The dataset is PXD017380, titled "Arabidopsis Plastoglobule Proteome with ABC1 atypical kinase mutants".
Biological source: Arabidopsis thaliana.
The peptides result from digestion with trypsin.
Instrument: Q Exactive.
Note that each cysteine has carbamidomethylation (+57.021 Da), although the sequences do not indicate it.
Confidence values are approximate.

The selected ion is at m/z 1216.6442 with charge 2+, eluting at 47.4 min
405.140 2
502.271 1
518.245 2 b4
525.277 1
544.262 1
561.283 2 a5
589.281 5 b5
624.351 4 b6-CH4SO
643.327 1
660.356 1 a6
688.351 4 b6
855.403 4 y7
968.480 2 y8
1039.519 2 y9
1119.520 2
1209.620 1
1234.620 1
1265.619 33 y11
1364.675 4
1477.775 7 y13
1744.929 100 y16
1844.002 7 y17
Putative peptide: WAM[Oxidation]LAVPGILVPEALGYGNW[Dioxidation]VK
Probability correct: 0.25
Other possibilities: W[Oxidation]AMLAVPGILVPEALGYGNW[Dioxidation]VK, probability 0.10